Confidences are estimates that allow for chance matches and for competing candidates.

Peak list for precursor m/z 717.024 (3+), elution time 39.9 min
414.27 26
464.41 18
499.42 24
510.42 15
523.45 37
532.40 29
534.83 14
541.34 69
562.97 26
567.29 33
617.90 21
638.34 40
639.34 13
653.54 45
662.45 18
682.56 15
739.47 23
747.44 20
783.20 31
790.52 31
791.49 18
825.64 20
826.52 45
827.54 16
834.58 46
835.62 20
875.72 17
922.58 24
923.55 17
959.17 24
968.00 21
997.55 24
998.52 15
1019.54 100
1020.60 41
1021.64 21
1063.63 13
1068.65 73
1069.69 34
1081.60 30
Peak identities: 464.41 [b5], 499.42 [b10++], 532.40 [y10-H2O++], 534.83 [b11++], 541.34 [y10++], 567.29 [y4], 617.90 [b13-H2O++], 638.34 [y5], 639.34 [y5 isotope], 653.54 [b14-H2O++], 662.45 [b14++], 739.47 [y6], 747.44 [b16-H2O++], 783.20 [b17-H2O++], 826.52 [y7], 827.54 [y7 isotope], 834.58 [b9], 835.62 [b9 isotope], 997.55 [b10], 998.52 [b10 isotope], 1068.65 [b11], 1069.69 [b11 isotope], 1081.60 [y10]
Putative peptide: VPPGLPSSVYAPSASTADYNR, 0.90
Mods: none
Formula: C95H145N25O32
Monoisotopic mass: 2148.0487 Da
Intensity explained: 60%
Cleavages seen: 8 of 20
Measured neutral mass: 2148.050 Da
Residues the ladder does not order: V1-L5, P6-V9, P12-A14, D18-R21

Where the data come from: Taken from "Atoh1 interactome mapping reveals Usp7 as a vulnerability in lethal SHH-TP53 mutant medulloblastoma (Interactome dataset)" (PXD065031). The sample was obtained from Mus musculus. The study maps the interactome of the proneural transcription factor Atoh1 in Sonic Hedgehog medulloblastoma to find regulators of its stability. Flag-HA tagged Atoh1 complexes were tandem affinity purified from mouse SHH medulloblastoma tumors arising from Atoh1-expressing Ptch1+/- granule neuron progenitors, and the co-purified proteins were identified by mass spectrometry. This identified the deubiquitinase Usp7. Conditions of this sample: material: SHH medulloblastoma tumor; health: SHH medulloblastoma; extract: Flag/HA tandem affinity purification, on-bead trypsin digest. The protease here was trypsin. Which instrument and fragmentation? LTQ Orbitrap Velos and CID. MS2 resolution: low (0.5 m/z tolerance).